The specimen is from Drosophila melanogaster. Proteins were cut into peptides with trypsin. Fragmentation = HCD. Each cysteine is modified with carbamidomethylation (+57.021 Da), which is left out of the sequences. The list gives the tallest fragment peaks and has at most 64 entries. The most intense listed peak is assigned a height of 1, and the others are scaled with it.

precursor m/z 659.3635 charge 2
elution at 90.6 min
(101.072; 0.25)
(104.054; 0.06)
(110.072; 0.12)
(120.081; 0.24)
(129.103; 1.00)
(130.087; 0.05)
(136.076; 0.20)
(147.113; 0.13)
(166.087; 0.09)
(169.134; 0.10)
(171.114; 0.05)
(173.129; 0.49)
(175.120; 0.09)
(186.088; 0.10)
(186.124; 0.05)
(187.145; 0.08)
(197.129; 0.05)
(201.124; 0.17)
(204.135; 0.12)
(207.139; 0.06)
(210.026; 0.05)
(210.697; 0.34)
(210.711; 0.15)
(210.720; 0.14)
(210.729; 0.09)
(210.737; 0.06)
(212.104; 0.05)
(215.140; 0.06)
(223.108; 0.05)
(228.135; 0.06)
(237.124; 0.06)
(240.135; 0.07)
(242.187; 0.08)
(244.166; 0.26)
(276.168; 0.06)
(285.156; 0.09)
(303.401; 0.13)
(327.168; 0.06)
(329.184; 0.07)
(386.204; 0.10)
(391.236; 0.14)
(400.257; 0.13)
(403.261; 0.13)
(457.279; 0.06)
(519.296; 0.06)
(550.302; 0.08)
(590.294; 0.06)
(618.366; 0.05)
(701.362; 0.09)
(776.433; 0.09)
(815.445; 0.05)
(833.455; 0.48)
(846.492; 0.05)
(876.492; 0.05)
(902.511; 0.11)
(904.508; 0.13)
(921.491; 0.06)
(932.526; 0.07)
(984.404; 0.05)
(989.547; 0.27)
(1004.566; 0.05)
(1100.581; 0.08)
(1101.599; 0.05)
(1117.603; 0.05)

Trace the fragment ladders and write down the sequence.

Neutral mass 1316.712 Da (precursor m/z 659.3635, 2+).

y-ion ladder, read starting at the C-terminus, from H2O plus a proton (19.018):
y1 147.113: +128.095 = K
y2 244.166: +97.053 = P
y3 391.236: +147.070 = F
y4 519.296: +128.060 = Q
y5 618.366: +99.070 = V
y7 776.433: +158.067 = a gap that could be A + S, or G + T
y8 833.455: +57.022 = G
y9 932.526: +99.071 = V
y10 989.547: +57.021 = G
y11 1117.603: +128.056 = Q
From the last y ion up to MH+: 200.12 = a gap that could be L/I + S, or T + V

b ladder, starting at 1.007 for a proton, read from the N-terminus:
b2 201.124: +200.117 = a gap that could be L/I + S, or T + V
b3 329.184: +128.060 = Q
b4 386.204: +57.020 = G

Reading, N- to C-terminus: [200.117]QGVG[158.067]VQFPK (unresolved stretches are given as masses).

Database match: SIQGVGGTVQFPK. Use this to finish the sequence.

Gap 200.117 -> SI (200.116)
Gap 158.067 -> GT (158.069)
The whole peptide comes to 1316.709 Da, against 1316.712 measured.

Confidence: 0.99
What each peak is:
ion	m/z
y1 +K	147.113
y2 +P	244.166
y3 +F	391.236
y4 +Q	519.296
y5 +V	618.366
y7 +GT	776.433
y8 +G	833.455
y9 +V	932.526
y10 +G	989.547
y11 +Q	1117.603
b2 +SI	201.124
b3 +Q	329.184
b4 +G	386.204
y1-H2O	129.103
y1-NH3	130.087
y8-H2O	815.445
y11-NH3	1100.581
y11-H2O(2+)	550.302
a2	173.129
QGV internal	285.156
imm Q	101.072
imm F	120.081